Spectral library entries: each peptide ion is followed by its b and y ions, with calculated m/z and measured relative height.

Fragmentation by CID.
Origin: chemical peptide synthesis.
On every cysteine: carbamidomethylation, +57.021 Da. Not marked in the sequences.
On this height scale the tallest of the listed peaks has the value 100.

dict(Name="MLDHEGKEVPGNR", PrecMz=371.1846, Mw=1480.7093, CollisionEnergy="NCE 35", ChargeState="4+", mz=[145.085, 175.119, 222.122, 245.132, 249.112, 267.152, 271.130, 271.656, 286.159, 289.162, 313.634, 314.145, 329.174, 336.177, 346.183, 347.167, 374.860, 379.518, 398.525, 400.225, 406.192, 413.202, 428.735, 436.540, 443.236, 450.897, 493.257, 497.218, 520.247, 542.305, 561.786, 597.285, 619.300, 626.260, 654.306, 671.347, 683.282, 811.377, 940.419], intensity=[1, 1, 22, 2, 1, 1, 1, 1, 1, 2, 1, 1, 1, 1, 9, 9, 1, 1, 3, 1, 1, 29, 3, 1, 18, 100, 2, 1, 9, 1, 1, 1, 1, 1, 1, 1, 1, 1, 1], ion=["y2²⁺", "y1", "y4²⁺", "b2", "b4²⁺", "y7³⁺", "b7³⁺", "y5²⁺", "y8³⁺", "y2", "b5²⁺", "b8³⁺", "y9³⁺", "y6²⁺", "y3", "b9³⁺", "y10³⁺", "b10³⁺", "b11³⁺", "y7²⁺", "b7²⁺", "y11³⁺", "y8²⁺", "b12³⁺", "y4", "y12³⁺", "y9²⁺", "b4", "b9²⁺", "y5", "y10²⁺", "b11²⁺", "y11²⁺", "b5", "b12²⁺", "y6", "b6", "b7", "b8"])

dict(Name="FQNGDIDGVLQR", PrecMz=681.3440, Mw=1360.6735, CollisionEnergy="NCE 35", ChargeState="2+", mz=[276.134, 303.178, 344.193, 390.177, 416.262, 447.199, 458.248, 515.330, 543.781, 562.226, 572.352, 607.810, 675.310, 687.378, 790.337, 800.462, 847.358, 915.489, 946.427, 972.511, 1059.510, 1086.554, 1187.569, 1214.612], intensity=[27, 15, 2, 10, 59, 4, 2, 7, 7, 17, 47, 12, 3, 44, 22, 29, 2, 14, 22, 33, 12, 100, 9, 6], ion=["b2", "y2", "y6²⁺", "b3", "y3", "b4", "y8²⁺", "y4", "y10²⁺", "b5", "y5", "y11²⁺", "b6", "y6", "b7", "y7", "b8", "y8", "b9", "y9", "b10", "y10", "b11", "y11"])

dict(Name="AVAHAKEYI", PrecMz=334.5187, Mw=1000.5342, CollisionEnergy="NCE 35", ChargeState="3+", mz=[132.102, 171.113, 190.108, 242.150, 276.655, 289.674, 295.165, 312.174, 354.195, 379.209, 380.703, 416.222, 424.208, 435.727, 450.246, 465.756, 552.303, 578.341, 623.340, 707.383, 760.399], intensity=[1, 7, 1, 1, 1, 1, 1, 1, 1, 1, 2, 100, 1, 6, 1, 16, 1, 1, 2, 1, 1], ion=["y1", "b2", "b4²⁺", "b3", "y4²⁺", "b6²⁺", "y2", "y5²⁺", "b7²⁺", "b4", "y6²⁺", "y7²⁺", "y3", "b8²⁺", "b5", "y8²⁺", "y4", "b6", "y5", "b7", "y6"])

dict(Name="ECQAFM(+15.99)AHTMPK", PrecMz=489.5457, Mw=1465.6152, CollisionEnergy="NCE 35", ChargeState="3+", mz=[147.113, 188.107, 244.166, 290.081, 307.160, 342.679, 375.206, 416.196, 418.139, 476.254, 489.730, 496.192, 525.249, 546.716, 589.278, 612.236, 613.313, 636.245, 660.762, 669.294, 684.350, 783.280, 831.385, 978.454, 1049.491, 1092.424], intensity=[1, 1, 14, 2, 1, 7, 3, 52, 6, 3, 1, 1, 100, 3, 79, 3, 3, 1, 2, 2, 9, 1, 2, 1, 1, 1], ion=["y1", "y3²⁺", "y2", "b2", "y5²⁺", "y6²⁺", "y3", "y7²⁺", "b3", "y4", "y8²⁺", "b8²⁺", "y9²⁺", "b9²⁺", "y10²⁺", "b10²⁺", "y5", "b5", "b11²⁺", "y11²⁺", "y6", "b6", "y7", "y8", "y9", "b9"])

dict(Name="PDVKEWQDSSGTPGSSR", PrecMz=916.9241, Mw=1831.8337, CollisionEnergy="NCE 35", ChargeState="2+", mz=[262.151, 312.155, 349.183, 406.204, 440.250, 503.257, 543.249, 569.293, 604.305, 615.275, 632.781, 661.326, 697.303, 714.326, 748.358, 755.372, 761.350, 786.352, 810.884, 829.868, 835.390, 868.398, 883.431, 950.417, 998.458, 1078.476, 1085.490, 1172.522, 1229.543, 1264.555, 1330.591, 1393.598, 1427.644, 1484.665, 1521.693, 1571.697, 1620.761, 1658.729], intensity=[1, 4, 1, 1, 5, 38, 2, 5, 6, 1, 1, 10, 1, 1, 9, 8, 14, 4, 100, 3, 41, 4, 12, 18, 22, 15, 4, 4, 4, 35, 24, 25, 1, 1, 2, 1, 1, 4], ion=["y2", "b3", "y3", "y4", "b4", "y5", "b9²⁺", "b5", "y6", "b11²⁺", "y12²⁺", "y7", "y13²⁺", "b13²⁺", "y8", "b6", "y14²⁺", "b15²⁺", "y15²⁺", "b16²⁺", "y9", "y16²⁺", "b7", "y10", "b8", "y11", "b9", "b10", "b11", "y12", "b12", "y13", "b13", "b14", "y14", "b15", "y15", "b16"])

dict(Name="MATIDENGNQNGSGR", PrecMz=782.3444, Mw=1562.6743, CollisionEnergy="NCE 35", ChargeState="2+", mz=[232.140, 304.133, 319.172, 376.194, 395.184, 417.217, 452.205, 490.237, 532.244, 574.240, 618.295, 661.286, 681.306, 732.338, 789.360, 832.351, 903.403, 946.393, 1032.445, 1074.452, 1147.472, 1188.495, 1245.516, 1260.556, 1332.548, 1361.604, 1389.570], intensity=[11, 10, 12, 35, 7, 10, 8, 76, 18, 16, 28, 31, 100, 30, 74, 9, 60, 10, 71, 28, 100, 16, 7, 17, 7, 10, 8], ion=["y2", "b3", "y3", "y4", "y8²⁺", "b4", "y9²⁺", "y5", "b5", "y11²⁺", "y6", "b6", "y13²⁺", "y7", "y8", "b8", "y9", "b9", "y10", "b10", "y11", "b11", "b12", "y12", "b13", "y13", "b14"])

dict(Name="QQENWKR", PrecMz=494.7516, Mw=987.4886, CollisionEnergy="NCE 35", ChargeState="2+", mz=[175.119, 257.124, 302.172, 303.214, 366.693, 386.167, 407.696, 430.722, 489.293, 500.210, 603.336, 686.289, 732.379, 814.384, 860.437], intensity=[39, 4, 1, 5, 4, 4, 10, 100, 26, 1, 4, 3, 4, 22, 58], ion=["y1", "b2", "y4²⁺", "y2", "y5²⁺", "b3", "b6²⁺", "y6²⁺", "y3", "b4", "y4", "b5", "y5", "b6", "y6"])

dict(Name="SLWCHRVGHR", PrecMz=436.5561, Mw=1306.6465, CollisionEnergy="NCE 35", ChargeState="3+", mz=[175.119, 185.103, 201.123, 312.688, 342.650, 369.199, 381.218, 387.203, 420.700, 461.233, 468.268, 470.235, 498.745, 547.233, 554.273, 567.275, 610.815, 624.369, 684.292, 939.462, 996.483], intensity=[5, 1, 5, 3, 1, 2, 7, 3, 11, 16, 3, 1, 1, 2, 100, 9, 3, 1, 2, 1, 1], ion=["y1", "y3²⁺", "b2", "y5²⁺", "b5²⁺", "y3", "y6²⁺", "b3", "b6²⁺", "y7²⁺", "y4", "b7²⁺", "b8²⁺", "b4", "y8²⁺", "b9²⁺", "y9²⁺", "y5", "b5", "b7", "b8"])

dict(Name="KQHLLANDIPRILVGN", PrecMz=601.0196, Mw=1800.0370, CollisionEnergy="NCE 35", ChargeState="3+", mz=[190.082, 254.156, 257.161, 289.151, 336.214, 346.216, 384.740, 394.220, 402.235, 403.238, 441.282, 460.751, 498.795, 507.304, 515.319, 517.293, 591.336, 620.388, 643.870, 671.420, 691.425, 700.412, 704.420, 756.954, 768.473, 805.468, 806.488, 834.999, 836.978, 881.557, 920.495, 996.584, 1033.579, 1110.627, 1181.664], intensity=[4, 1, 1, 4, 1, 2, 8, 1, 1, 3, 6, 19, 2, 2, 4, 50, 28, 3, 1, 5, 3, 6, 1, 46, 50, 2, 100, 39, 3, 2, 5, 1, 5, 1, 1], ion=["y2", "b4²⁺", "b2", "y3", "y6²⁺", "b6²⁺", "y7²⁺", "b3", "y4", "b7²⁺", "y8²⁺", "b8²⁺", "y9²⁺", "b4", "y5", "b9²⁺", "y11²⁺", "b5", "b11²⁺", "y6", "b6", "b12²⁺", "y13²⁺", "b13²⁺", "y7", "b7", "b14²⁺", "b15²⁺", "y15²⁺", "y8", "b8", "y9", "b9", "y10", "y11"])

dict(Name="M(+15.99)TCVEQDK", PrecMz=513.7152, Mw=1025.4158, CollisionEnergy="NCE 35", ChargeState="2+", mz=[147.113, 249.090, 260.124, 262.140, 389.674, 390.198, 409.121, 440.197, 508.189, 519.241, 618.309, 637.232, 765.291, 778.340, 879.388, 880.318], intensity=[6, 38, 3, 39, 15, 37, 43, 14, 26, 33, 57, 22, 13, 100, 11, 25], ion=["y1", "b2", "y4²⁺", "y2", "y6²⁺", "y3", "b3", "y7²⁺", "b4", "y4", "y5", "b5", "b6", "y6", "y7", "b7"])

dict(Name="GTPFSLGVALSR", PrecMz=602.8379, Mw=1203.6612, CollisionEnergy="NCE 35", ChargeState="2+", mz=[175.119, 256.129, 262.151, 358.227, 375.235, 403.198, 446.272, 475.277, 490.230, 523.803, 545.341, 574.327, 660.335, 715.446, 759.404, 802.478, 830.441, 943.525, 949.547, 1030.557, 1046.599, 1147.647], intensity=[1, 1, 3, 1, 6, 1, 9, 1, 2, 100, 4, 1, 1, 4, 4, 5, 3, 3, 1, 1, 3, 1], ion=["y1", "b3", "y2", "y7²⁺", "y3", "b4", "y4", "y9²⁺", "b5", "y10²⁺", "y5", "y11²⁺", "b7", "y7", "b8", "y8", "b9", "b10", "y9", "b11", "y10", "y11"])

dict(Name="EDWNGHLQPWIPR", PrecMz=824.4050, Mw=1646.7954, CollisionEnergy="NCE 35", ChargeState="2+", mz=[245.077, 272.172, 385.256, 431.156, 455.269, 490.715, 523.798, 539.241, 545.199, 552.309, 571.335, 602.221, 609.331, 632.281, 668.388, 688.823, 702.370, 737.349, 739.279, 759.884, 796.446, 852.363, 909.531, 980.422, 1046.589, 1077.475, 1103.611, 1217.654, 1263.554, 1376.638, 1473.691, 1518.760], intensity=[1, 15, 5, 1, 1, 1, 3, 1, 1, 2, 3, 1, 4, 1, 100, 1, 39, 1, 12, 9, 33, 18, 21, 52, 7, 1, 10, 2, 5, 23, 1, 1], ion=["b2", "y2", "y3", "b3", "y7²⁺", "b8²⁺", "y8²⁺", "b9²⁺", "b4", "y9²⁺", "y4", "b5", "y10²⁺", "b10²⁺", "y5", "b11²⁺", "y11²⁺", "b12²⁺", "b6", "y12²⁺", "y6", "b7", "y7", "b8", "y8", "b9", "y9", "y10", "b10", "b11", "b12", "y12"])